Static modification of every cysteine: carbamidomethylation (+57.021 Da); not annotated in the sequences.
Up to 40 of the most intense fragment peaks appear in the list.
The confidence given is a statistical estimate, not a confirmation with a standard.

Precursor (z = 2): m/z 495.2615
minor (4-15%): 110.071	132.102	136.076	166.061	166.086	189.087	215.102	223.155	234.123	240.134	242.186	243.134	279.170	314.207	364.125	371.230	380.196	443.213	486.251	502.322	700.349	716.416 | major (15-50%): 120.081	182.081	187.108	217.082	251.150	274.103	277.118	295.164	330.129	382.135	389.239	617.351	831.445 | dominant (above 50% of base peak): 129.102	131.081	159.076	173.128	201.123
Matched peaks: a2 = 131.081, y1 = 132.102, b2 = 159.076, y2-H2O = 243.134, b3 = 274.103, internal-DVD = 330.129, y3-H2O = 371.230, y3 = 389.239, internal-DVDI = 443.213, prec-H2O^2+ = 486.251, y4 = 502.322, y5 = 617.351, y6 = 716.416, y7 = 831.445
First choice: SADVDIKEL
Estimated confidence: 0.99
Molecular formula: C42H72N10O17 | Precursor error: +0.8 ppm | Intensity explained: 38% | Protein match: Vesicle-fusing ATPase (NSF, P46459) | Observed mass: 988.508 Da

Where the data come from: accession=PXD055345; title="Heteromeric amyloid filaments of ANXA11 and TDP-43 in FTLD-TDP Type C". Source species: Homo sapiens. Recorded for this sample: material: prefrontal cortex, sarkosyl-insoluble filament extract; clinical group: FTLD-TDP type C; extract: sarkosyl-insoluble, chymotrypsin digest; fraction: 1. Cleavage enzyme: chymotrypsin. Note that the data were acquired on Q Exactive Plus with HCD fragmentation.